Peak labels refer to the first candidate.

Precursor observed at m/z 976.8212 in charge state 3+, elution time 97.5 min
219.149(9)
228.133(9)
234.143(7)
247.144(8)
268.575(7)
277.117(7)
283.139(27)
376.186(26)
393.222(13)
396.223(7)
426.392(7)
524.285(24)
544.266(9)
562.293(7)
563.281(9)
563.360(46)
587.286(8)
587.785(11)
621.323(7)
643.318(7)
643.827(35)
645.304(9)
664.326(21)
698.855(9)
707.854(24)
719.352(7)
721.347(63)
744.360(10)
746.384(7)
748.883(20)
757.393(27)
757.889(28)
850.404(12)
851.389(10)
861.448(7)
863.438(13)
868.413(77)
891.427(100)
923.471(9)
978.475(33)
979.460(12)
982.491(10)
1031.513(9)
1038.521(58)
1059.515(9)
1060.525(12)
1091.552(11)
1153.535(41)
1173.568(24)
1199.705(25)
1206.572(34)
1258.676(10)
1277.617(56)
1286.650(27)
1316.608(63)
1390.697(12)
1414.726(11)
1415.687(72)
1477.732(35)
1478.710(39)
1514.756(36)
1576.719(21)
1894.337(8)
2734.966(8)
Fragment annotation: 234.143 = y2 +SK, 563.281 = y5 +NTN, 664.326 = y6 +T, 721.347 = y7 +G, 868.413 = y8 +F, 1038.521 = y10 +GL, 1153.535 = y11 +D, 1316.608 = y12 +Y, 1415.687 = y13 +V, 1514.756 = y14 +V, 757.889 = y14++, 643.318 = b6, 744.360 = b7 +T, 891.427 = b8 +F, 1059.515 = b10 +PA, 1173.568 = b11 +N, 587.286 = b11++, 1286.650 = b12 +I, 643.827 = b12++, 1414.726 = b13 +Q, 707.854 = b13++, 757.393 = b14++ +V, 850.404 = y8-H2O, 851.389 = y8-NH3, 698.855 = b13-H2O++, 748.883 = b14-NH3++, 863.438 = a8, 228.133 = internal NI, 283.139 = internal PAN, 396.223 = internal PANI, 524.285 = internal PANIQ, 587.785 = b11++ 13C, 1060.525 = b10 13C
Best candidate: SRQAAETFPANIQVVYDGLFGTNTNSK
Probability: 0.99
Close rivals: none close
PTMs: none | Chemical formula: C128H198N36O43 | Precursor error: +0.1 ppm | Intensity explained: 64% | Organism: Homo sapiens | Neutral mass: 2927.442 Da | Order not shown by the fragments: S1-E6, P9-A10, G18-L19, N23-N25, S26-K27

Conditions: In terms of species, the sample is from Homo sapiens. Digested with trypsin. Tandem mass spectra were obtained by HCD.